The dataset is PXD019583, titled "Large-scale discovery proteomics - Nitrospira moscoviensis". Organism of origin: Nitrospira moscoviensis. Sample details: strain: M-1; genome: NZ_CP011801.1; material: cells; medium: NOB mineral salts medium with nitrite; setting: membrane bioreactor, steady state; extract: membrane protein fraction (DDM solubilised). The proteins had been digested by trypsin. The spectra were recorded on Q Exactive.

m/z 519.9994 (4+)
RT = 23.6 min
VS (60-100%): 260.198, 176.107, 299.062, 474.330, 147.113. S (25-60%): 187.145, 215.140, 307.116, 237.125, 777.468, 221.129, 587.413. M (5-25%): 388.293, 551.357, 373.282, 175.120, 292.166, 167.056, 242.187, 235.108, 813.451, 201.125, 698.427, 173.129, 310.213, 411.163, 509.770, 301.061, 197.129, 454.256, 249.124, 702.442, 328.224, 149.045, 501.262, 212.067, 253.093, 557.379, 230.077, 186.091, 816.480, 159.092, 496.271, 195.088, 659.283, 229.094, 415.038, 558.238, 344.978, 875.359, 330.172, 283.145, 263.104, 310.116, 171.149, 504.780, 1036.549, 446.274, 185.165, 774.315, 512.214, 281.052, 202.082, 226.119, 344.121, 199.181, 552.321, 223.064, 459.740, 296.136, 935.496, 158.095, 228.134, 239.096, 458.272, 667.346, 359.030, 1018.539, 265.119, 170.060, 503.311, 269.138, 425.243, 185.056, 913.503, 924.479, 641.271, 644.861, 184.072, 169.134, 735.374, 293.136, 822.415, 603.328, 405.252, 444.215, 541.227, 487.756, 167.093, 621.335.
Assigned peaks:
147.113 y1
221.129 a2
242.187 y2-H2O
249.124 b2
260.198 y2
388.293 y3
551.357 y4
641.271 b6-H2O
659.283 b6
698.427 y5
813.451 y6
924.479 y7-NH3
Putative peptide: FTTGHDFTDNQDFYKLK
Match confidence: confident, 99%
Other contenders: none in contention
Modified residues: none; Explained intensity: 21%; Bonds covered: 8 of 16; Stretches of unproven order: F1-T2, T3-D6, F7-Q11